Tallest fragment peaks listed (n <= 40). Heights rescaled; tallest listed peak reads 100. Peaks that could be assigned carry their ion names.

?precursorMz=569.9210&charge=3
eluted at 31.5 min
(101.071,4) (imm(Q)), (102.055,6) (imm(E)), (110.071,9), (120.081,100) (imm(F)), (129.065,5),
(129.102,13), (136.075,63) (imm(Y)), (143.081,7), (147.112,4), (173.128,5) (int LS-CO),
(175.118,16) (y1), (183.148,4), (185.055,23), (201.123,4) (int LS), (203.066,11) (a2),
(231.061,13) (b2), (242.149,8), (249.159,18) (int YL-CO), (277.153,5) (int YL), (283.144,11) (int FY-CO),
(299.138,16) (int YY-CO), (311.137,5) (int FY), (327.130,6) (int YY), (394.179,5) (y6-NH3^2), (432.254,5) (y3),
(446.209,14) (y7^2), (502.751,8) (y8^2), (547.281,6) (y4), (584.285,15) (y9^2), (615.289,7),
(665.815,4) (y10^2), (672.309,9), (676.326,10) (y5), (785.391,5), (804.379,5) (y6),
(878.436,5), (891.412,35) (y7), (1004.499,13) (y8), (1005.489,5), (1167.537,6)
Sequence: DDFYYLSQEDKER
Confidence: confident, 99%
Also possible: none
PTMs: none | Elemental formula: C75H106N18O28 | Theoretical neutral mass: 1706.7424 Da | Bond coverage: 10 of 12 | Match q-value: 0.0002 | Protein: Vezatin (VEZT, Q9HBM0) | Residues: 559-571 | Measured neutral mass: 1706.741 Da | Residues the ladder does not order: K11-E12

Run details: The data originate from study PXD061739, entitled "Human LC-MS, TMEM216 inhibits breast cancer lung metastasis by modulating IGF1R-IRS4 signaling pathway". Sample origin: Homo sapiens. The sample: strain: 293FT; material: cells; genotype: Flag-TMEM216 expression; treatment: Flag pull-down, bait TMEM216; extract: anti-Flag affinity eluate, SDS-PAGE gel band. The protein sample was treated with trypsin for digestion. The instrument was Q Exactive, and the fragmentation method was HCD.